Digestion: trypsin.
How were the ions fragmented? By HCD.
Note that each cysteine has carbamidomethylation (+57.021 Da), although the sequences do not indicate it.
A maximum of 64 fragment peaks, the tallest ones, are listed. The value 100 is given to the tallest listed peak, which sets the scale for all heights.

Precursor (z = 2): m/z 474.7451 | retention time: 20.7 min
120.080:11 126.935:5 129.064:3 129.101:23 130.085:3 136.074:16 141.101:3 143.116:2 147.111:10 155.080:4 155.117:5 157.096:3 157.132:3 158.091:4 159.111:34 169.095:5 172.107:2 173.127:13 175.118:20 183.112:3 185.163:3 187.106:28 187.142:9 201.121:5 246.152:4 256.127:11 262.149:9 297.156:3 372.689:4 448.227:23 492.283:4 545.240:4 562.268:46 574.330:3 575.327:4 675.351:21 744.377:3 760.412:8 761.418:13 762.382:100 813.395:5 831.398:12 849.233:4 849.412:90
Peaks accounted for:
| m/z | ion |
|---|---|
| 175.118 | y1 +R |
| 262.149 | y2 +S |
| 448.227 | y3 +W |
| 562.268 | y4 +N |
| 675.351 | y5 +L |
| 762.382 | y6 +S |
| 849.412 | y7 +S |
| 187.106 | b2 +VS |
| 158.091 | y1-NH3 |
| 545.240 | y4-NH3 |
| 744.377 | y6-H2O |
| 372.689 | y6-H2O^2+ |
| 831.398 | y7-H2O |
| 169.095 | b2-H2O |
| 256.127 | b3-H2O |
| 159.111 | a2 |
| 173.127 | internal SL-CO |
| 183.112 | internal SL-H2O |
| 201.121 | internal SL |
Leading candidate: VSSLNWSR
Assignment confidence: very likely, 90%
Not ruled out: n/a
Elemental formula: C41H65N13O13
Theoretical neutral mass: 947.4825 Da
Matched intensity: 74%
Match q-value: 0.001